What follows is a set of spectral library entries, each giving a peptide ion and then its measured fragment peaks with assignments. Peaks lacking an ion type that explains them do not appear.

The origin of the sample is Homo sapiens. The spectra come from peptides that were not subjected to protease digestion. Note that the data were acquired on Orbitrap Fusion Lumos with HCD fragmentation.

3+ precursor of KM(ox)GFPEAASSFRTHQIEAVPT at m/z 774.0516
120.081 10 immonium F
199.108 4 y(2)-H2O
217.118 100 y(2)
314.171 3 internal IEA
352.133 4 internal M(ox)GF
416.230 4 b(4)-CH4SO
480.226 5 b(4)
542.285 5 internal FRTH
663.318 8 b(12)^2
736.874 3 y(13)^2
782.373 15 b(14)^2
799.400 3 y(15)-NH3^2
837.405 4 b(15)-H2O^2
846.403 11 b(15)^2
871.436 4 b(9)-CH4SO
902.937 4 b(16)^2
903.442 6 b(16)^2+i
967.467 8 b(17)^2
993.980 3 b(18)-H2O^2
994.485 4 b(18)-H2O^2+i
994.978 6 b(18)-H2O^2+2i
1002.985 27 b(18)^2
1043.510 5 b(19)-H2O^2
1052.520 32 b(19)^2
ID confidence: firm, 99%

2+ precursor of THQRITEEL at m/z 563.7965
110.071 13 immonium H
132.102 15 y(1)
211.119 7 a(2)
213.087 3 internal TE-H2O
221.103 5 b(2)-H2O
231.097 12 internal TE
239.114 61 b(2)
241.082 4 internal EE-H2O
243.134 27 y(2)-H2O
259.093 3 internal EE
261.145 6 y(2)
262.141 4 b(4)^2
318.682 4 b(5)^2
360.202 6 b(6)-H2O^2
367.172 6 b(3)
369.207 9 b(6)^2
372.177 3 y(3)-H2O
424.723 10 b(7)-H2O^2
433.728 29 b(7)^2
473.224 3 y(4)-H2O
489.244 7 b(8)-H2O^2
498.249 66 b(8)^2
504.269 6 y(8)-H2O^2
513.272 45 y(8)^2
523.274 11 b(4)
554.792 20 p-H2O^2
608.365 3 a(5)
636.358 11 b(5)
719.399 7 b(6)-H2O
737.406 12 b(6)
760.422 16 y(6)
838.459 7 a(7)
848.437 3 b(7)-H2O
866.448 34 b(7)
870.469 14 y(7)-H2O
871.456 15 y(7)-NH3
888.479 100 y(7)
967.494 6 a(8)
995.492 24 b(8)
1025.537 3 y(8)
ID confidence: firm, 99%

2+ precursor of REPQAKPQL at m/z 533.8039
198.124 3 internal PQ-CO
200.139 1 internal AK
226.119 24 internal PQ
227.102 1 internal EP
242.150 3 y(2)-H2O
243.134 2 y(2)-NH3
260.161 4 y(2)
269.124 3 b(2)-NH3
286.151 8 b(2)
339.203 2 y(3)-H2O
340.187 8 y(3)-NH3
357.213 56 y(3)
391.233 1 y(7)^2
404.227 10 b(7)^2
425.251 3 internal PQAK
459.743 21 b(8)-NH3^2
468.256 8 b(8)^2
485.309 3 y(4)
511.262 5 b(4)
524.796 2 p-H2O^2
525.292 14 p-NH3^2
554.306 5 a(5)
565.275 2 b(5)-NH3
582.300 18 b(5)
693.365 6 b(6)-NH3
710.395 100 b(6)
781.458 4 y(7)
910.501 1 y(8)
ID confidence: firm, 99%

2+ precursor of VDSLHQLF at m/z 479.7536
110.071 29 immonium H
120.081 73 immonium F
166.086 99 y(1)
187.108 80 a(2)
215.103 74 b(2)
279.171 11 y(2)
302.135 9 b(3)
340.672 17 b(6)^2
389.219 11 y(3)-H2O
407.229 9 y(3)
524.283 17 a(5)
544.288 49 y(4)
552.278 24 b(5)
652.343 7 a(6)
657.372 7 y(5)
662.325 14 b(6)-H2O
663.315 7 b(6)-NH3
680.336 72 b(6)
727.378 11 y(6)-NH3
744.405 53 y(6)
765.427 10 a(7)
793.421 32 b(7)
841.422 17 y(7)-H2O
842.408 28 y(7)-NH3
859.431 100 y(7)
ID confidence: firm, 99%

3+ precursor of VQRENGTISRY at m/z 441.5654
136.076 17 immonium Y
182.081 16 y(1)
187.144 6 internal TI-CO
211.107 3 b(2)-NH3
215.139 3 internal TI
228.134 4 b(2)
244.140 3 internal SR
269.653 3 y(4)^2
285.166 3 internal QR
321.155 5 y(2)-NH3
338.182 4 y(2)
339.682 2 y(6)-H2O^2
357.224 3 internal ISR
384.193 2 b(7)-H2O^2
384.235 3 b(3)
408.186 4 y(3)-NH3
414.208 3 internal QRE
425.214 72 y(3)
435.563 4 p-H2O^3
435.896 4 p-H2O^3+i
513.274 4 b(4)
528.253 6 internal QREN
538.299 67 y(4)
539.772 7 y(9)-NH3^2
548.281 36 y(9)^2
599.322 3 a(5)
603.305 44 y(10)-H2O^2
603.800 65 y(10)-NH3^2
612.310 100 y(10)^2
627.320 8 b(5)
639.347 16 y(5)
656.345 4 a(6)
666.330 3 b(6)-H2O
667.317 4 b(6)-NH3
678.356 3 y(6)-H2O
684.342 14 b(6)
696.369 11 y(6)
757.397 5 a(7)
767.375 11 b(7)-H2O
768.370 13 b(7)-NH3
785.392 10 b(7)
810.409 5 y(7)
939.452 4 y(8)
ID confidence: firm, 99%